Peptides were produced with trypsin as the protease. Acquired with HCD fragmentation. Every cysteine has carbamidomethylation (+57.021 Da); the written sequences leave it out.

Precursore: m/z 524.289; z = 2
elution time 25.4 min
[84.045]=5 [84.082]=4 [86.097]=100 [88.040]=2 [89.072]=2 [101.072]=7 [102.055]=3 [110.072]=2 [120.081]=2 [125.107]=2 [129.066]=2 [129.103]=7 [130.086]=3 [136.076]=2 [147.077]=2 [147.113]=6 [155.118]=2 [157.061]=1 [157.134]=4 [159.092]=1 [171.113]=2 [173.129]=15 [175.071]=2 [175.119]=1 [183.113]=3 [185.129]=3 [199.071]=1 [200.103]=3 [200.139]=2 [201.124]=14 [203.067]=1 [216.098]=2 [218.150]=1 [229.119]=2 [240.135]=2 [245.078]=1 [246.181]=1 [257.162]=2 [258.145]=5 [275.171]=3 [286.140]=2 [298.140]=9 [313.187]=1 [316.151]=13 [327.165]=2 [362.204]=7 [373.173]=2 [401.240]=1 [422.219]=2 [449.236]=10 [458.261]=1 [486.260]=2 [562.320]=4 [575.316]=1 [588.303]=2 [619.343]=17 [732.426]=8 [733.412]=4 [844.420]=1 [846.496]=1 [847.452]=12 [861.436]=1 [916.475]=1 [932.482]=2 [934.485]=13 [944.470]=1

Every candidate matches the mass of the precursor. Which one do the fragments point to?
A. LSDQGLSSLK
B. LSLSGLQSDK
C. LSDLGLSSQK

Candidate C, LSDLGLSSQK. Compare the matched b and y ions: 6 for A, 6 for B and 12 for C.

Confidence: near certain
Peaks accounted for: 84.045 (Imm-Q-NH3), 84.082 (Imm-K-NH3), 86.097 (Imm-L/I), 88.040 (Imm-D), 101.072 (Imm-Q), 129.103 (y1-H2O), 130.086 (y1-NH3), 147.077 (int(SS-CO)), 147.113 (y1), 157.061 (int(SS-H2O)), 171.113 (int(LG)), 173.129 (a2), 175.071 (int(SS)), 183.113 (b2-H2O), 201.124 (b2), 203.067 (int(SD)), 216.098 (int(SQ)), 229.119 (int(DL)), 257.162 (y2-H2O), 258.145 (y2-NH3), 275.171 (y2), 286.140 (int(DLG)), 298.140 (b3-H2O), 316.151 (b3), 362.204 (y3), 373.173 (int(SDLG)), 449.236 (y4), 458.261 (a5), 486.260 (b5), 562.320 (y5), 619.343 (y6), 732.426 (y7), 847.452 (y8), 916.475 (y9-H2O), 934.485 (y9)